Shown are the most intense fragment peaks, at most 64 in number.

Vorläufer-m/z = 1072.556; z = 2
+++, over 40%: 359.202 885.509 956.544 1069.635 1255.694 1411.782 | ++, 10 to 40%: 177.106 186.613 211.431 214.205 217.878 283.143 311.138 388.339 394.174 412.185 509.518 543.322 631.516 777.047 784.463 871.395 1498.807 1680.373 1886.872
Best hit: FYTYASGVGELATGALLASPR (firm, 99%)
Modified residues: none | Formula: C98H150N24O30 | Matched intensity: 73% | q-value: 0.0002 | Protein match: Membrane protein (MSMEG_1944, A0QTS2) | Protein positions: 50-70 | Stretches of unproven order: F1-Y2, Y4-A5, G7-V8, G9-E10, G14-L16, L17-A18, S19-R21
Explained peaks: y3 at 359.20; y5 at 543.32; y8 at 784.46; y9 at 885.51; y10 at 956.54; y11 at 1069.64; y13 at 1255.69; y15 at 1411.78; y16 at 1498.81; b2 at 311.14; b3 at 412.19; b3-H2O at 394.17; b8-H2O at 871.40; a2 at 283.14

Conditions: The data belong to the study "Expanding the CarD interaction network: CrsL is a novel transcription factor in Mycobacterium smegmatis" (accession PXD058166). The biological material was derived from Mycolicibacterium smegmatis. Experimental condition: material: cells; genotype: wild type (untagged); time: stationary phase (24 h); medium: Middlebrook 7H9 with 0.2% glycerol and 0.05% Tween 80; extract: anti-FLAG immunoprecipitation eluate. Peptides were produced with trypsin as the protease. For these measurements the instrument was Orbitrap Fusion Lumos and fragmentation was done by HCD.